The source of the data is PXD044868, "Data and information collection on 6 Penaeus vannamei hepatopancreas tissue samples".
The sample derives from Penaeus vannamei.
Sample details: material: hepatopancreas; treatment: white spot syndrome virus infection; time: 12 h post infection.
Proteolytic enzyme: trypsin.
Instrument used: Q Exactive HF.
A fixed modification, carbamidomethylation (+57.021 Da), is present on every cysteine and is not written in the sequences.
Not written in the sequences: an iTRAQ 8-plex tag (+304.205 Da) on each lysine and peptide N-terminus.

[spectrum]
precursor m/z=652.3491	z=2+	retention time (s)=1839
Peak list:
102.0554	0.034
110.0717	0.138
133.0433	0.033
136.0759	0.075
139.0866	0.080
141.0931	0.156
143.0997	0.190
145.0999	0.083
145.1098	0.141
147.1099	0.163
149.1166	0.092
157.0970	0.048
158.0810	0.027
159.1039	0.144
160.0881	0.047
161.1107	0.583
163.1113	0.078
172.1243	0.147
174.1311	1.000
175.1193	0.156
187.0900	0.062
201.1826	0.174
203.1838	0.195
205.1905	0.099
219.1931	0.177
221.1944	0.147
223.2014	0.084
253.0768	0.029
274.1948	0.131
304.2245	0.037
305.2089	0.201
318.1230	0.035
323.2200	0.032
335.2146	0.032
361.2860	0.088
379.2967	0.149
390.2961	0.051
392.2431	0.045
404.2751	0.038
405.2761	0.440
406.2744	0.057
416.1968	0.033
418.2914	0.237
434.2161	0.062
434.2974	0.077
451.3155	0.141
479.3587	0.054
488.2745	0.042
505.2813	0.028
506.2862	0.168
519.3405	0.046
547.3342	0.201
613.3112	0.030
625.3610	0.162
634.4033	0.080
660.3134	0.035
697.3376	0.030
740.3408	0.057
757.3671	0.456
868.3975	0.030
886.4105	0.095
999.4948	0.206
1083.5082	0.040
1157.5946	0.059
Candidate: LEPPEVCR
Confidence: 99%
Modifications: only the fixed ones
Elemental formula: C49[13C]7H94N15[15N]O17S
Precursor error: -5.5 ppm
Bonds covered: 5 of 7
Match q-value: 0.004
Order not shown by the fragments: P4-E5, V6-C7
Interpreted peaks: 175.1193 is y1; 434.2161 is y3; 660.3134 is y5; 757.3671 is y6; 886.4105 is y7; 418.2914 is b1; 547.3342 is b2; 318.1230 is y2-NH3; 740.3408 is y6-NH3; 868.3975 is y7-H2O; 390.2961 is a1; 519.3405 is a2; 102.0554 is Imm-E; 133.0433 is Imm-C(cam)